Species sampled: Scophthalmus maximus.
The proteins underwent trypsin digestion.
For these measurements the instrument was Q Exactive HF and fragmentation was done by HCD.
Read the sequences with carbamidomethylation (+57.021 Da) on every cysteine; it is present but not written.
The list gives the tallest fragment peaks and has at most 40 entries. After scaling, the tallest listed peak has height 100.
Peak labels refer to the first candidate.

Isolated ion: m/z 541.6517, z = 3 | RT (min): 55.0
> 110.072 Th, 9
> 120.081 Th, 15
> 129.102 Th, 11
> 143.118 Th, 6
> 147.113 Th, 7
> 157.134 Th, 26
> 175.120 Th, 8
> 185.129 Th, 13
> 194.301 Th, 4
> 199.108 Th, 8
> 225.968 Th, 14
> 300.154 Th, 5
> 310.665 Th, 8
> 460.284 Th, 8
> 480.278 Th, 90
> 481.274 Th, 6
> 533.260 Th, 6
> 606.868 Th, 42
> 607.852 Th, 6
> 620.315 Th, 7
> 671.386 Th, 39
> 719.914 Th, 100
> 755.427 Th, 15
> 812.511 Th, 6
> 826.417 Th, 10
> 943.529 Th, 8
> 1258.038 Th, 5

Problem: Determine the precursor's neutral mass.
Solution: In daltons, 1621.933, from (m/z − 1.00728) × 3.

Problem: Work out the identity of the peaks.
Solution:
| m/z | ion |
|---|---|
| 157.13 | a2+ |
| 175.12 | y1+ |
| 185.13 | b2+ |
| 310.67 | y5++ |
| 460.28 | y4+ |
| 480.28 | y12+++ |
| 606.87 | y10++ |
| 620.32 | y5+ |
| 671.39 | y11++ |
| 719.91 | y12++ |
| 755.43 | y13++ |
| 943.53 | y8+ |

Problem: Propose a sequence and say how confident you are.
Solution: IAPELRPLLCSVVR
How sure: almost certain, 99%
Other candidates: none